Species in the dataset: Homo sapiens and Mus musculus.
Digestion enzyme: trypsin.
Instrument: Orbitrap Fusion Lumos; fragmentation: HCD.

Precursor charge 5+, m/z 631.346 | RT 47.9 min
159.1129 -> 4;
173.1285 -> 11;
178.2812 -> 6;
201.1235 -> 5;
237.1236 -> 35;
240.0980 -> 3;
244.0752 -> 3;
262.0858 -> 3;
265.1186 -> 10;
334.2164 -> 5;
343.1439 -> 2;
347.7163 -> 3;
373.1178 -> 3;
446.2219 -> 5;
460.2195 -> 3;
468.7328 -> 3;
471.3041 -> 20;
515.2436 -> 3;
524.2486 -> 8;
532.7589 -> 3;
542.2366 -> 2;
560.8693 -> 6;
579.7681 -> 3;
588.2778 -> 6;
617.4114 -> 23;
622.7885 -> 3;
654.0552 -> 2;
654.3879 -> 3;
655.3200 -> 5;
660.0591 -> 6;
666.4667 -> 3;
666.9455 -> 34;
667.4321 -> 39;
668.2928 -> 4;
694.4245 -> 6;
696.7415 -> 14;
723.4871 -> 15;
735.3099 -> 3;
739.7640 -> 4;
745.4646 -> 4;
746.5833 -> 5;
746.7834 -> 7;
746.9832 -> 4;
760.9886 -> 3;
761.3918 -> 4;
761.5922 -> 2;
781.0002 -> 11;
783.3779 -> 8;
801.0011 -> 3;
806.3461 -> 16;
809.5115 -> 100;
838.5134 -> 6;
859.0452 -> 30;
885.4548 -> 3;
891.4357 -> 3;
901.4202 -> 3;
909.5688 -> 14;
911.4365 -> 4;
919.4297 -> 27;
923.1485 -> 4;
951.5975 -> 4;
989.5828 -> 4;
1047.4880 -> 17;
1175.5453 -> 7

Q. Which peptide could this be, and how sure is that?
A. TYFAHDALQQC[+57.0215]TVGDIVLLRALPVPRAK 0.99

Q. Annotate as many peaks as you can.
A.
- 809.51: y15 2+
- 237.12: a2
- 666.95: y12 2+
- 859.05: y16 2+
- 919.43: b8
- 617.41: y11 2+
- 471.30: y4
- 1047.49: b9
- 806.35: b7
- 723.49: y13 2+
- 909.57: y17 2+
- 781.00: y14 2+
- 265.12: b2
- 524.25: b9 2+
- 1175.55: b10
- 660.06: y18 3+
- 560.87: y10 2+
- 588.28: b10 2+
- 334.22: y6 2+
- 201.12: y2-NH3
- 989.58: y18 2+
- 668.29: b11 2+
- 735.31: b6
- 262.09: int. C[+57.0215]T
- 579.77: b10-NH3 2+
- 460.22: b8 2+
- 244.08: int. C[+57.0215]T-H2O
- 901.42: b8-H2O
- 515.24: b9-H2O 2+
- 801.00: y15-NH3 2+
- 891.44: a8

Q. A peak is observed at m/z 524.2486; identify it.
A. At m/z 524.2486: b9 2+, corresponding to the first 9 residues (TYFAHDALQ), charge 2+.

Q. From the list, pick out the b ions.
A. b2, b6, b7, b8, b9, b10 and b11.

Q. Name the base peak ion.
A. The annotation at m/z 809.5115 is y15 2+, which stands for the last 15 residues (GDIVLLRALPVPRAK), charge 2+.

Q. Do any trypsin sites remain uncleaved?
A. Yes: after R20 and R26 (2 in all).